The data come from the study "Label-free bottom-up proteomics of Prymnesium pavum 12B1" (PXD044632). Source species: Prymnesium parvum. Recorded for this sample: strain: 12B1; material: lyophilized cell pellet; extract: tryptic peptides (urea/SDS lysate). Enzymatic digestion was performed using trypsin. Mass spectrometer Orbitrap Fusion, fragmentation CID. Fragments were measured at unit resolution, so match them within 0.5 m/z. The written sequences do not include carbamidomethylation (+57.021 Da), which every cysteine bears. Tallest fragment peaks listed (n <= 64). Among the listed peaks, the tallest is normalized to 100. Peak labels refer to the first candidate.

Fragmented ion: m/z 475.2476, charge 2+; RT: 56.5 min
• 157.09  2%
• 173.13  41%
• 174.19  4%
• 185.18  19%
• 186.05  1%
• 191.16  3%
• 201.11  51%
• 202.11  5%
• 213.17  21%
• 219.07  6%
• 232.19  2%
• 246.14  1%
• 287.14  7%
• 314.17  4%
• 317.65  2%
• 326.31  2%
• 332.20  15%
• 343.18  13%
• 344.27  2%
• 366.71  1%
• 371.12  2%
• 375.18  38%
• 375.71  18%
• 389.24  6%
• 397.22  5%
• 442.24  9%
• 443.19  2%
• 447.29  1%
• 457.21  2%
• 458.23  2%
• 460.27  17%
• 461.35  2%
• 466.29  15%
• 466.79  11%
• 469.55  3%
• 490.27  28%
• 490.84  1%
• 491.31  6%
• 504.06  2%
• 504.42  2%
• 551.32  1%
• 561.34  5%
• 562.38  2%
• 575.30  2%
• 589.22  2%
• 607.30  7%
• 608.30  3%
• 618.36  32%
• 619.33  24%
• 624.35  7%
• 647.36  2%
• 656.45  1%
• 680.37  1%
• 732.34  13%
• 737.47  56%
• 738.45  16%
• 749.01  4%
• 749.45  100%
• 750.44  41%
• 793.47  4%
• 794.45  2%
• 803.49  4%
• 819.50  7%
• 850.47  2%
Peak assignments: 246.14 [y2+ +AR] | 343.18 [y3+ +P] | 490.27 [y4+ +F] | 561.34 [y5+ +A] | 618.36 [y6+ +G] | 749.45 [y7+ +M] | 375.18 [y7++] | 201.11 [b2+ +TV] | 332.20 [b3+ +M] | 389.24 [b4+ +G] | 460.27 [b5+ +A] | 607.30 [b6+ +F] | 326.31 [y3-NH3+] | 732.34 [y7-NH3+] | 314.17 [b3-H2O+] | 442.24 [b5-H2O+] | 589.22 [b6-H2O+] | 173.13 [a2+] | 466.29 [parent-H2O++] | 443.19 [b5-H2O+ iso1] | 461.35 [b5+ iso1] | 562.38 [y5+ iso1] | 608.30 [b6+ iso1] | 750.44 [y7+ iso1]
Candidates, best first: {"TVMGAFPAR": "99%"}
Molecular formula: C42H68N12O11S
Calculated monoisotopic mass: 948.4851 Da
Mass error: -4.7 ppm
Backbone bonds with an ion: 6 of 8
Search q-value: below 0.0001
Precursor neutral mass: 948.481 Da